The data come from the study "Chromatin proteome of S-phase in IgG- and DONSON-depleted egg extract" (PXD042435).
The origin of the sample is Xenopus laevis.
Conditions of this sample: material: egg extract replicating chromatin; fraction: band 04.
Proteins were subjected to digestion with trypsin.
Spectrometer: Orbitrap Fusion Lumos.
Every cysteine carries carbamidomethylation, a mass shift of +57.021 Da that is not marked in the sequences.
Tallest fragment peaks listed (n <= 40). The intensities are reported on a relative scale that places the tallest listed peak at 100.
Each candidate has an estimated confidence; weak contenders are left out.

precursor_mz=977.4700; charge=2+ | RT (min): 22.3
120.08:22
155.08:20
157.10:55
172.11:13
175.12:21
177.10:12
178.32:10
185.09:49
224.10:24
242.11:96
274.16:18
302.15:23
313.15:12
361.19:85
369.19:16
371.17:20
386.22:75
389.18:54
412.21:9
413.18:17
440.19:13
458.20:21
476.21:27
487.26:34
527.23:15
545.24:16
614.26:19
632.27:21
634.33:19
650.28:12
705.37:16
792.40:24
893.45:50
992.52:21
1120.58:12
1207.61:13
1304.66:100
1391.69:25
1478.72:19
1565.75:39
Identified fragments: 175.12: y1 | 386.22: y3 | 487.26: y4 | 634.33: y5 | 705.37: y6 | 792.40: y7 | 893.45: y8 | 992.52: y9 | 1120.58: y10 | 1207.61: y11 | 1304.66: y12 | 1391.69: y13 | 1478.72: y14 | 1565.75: y15 | 185.09: b2 | 242.11: b3 | 389.18: b4 | 476.21: b5 | 650.28: b7 | 369.19: y3-NH3 | 224.10: b3-H2O | 371.17: b4-H2O | 458.20: b5-H2O | 545.24: b6-H2O | 632.27: b7-H2O | 157.10: a2 | 361.19: a4 | 155.08: internal PG | 302.15: internal PGF | 313.15: internal PSQ | 120.08: immonium F
Peptide call: SPGFSSSPSQVTSAFTPNR
Certainty: 0.99
Modified residues: none
Theoretical neutral mass: 1952.9228 Da
Cleavages seen: 16 of 18
From protein: Nuclear pore complex protein Nup153 (nup153.S, A0A1L8FSD4)
Position in protein: 609-627
Observed mass: 1952.925 Da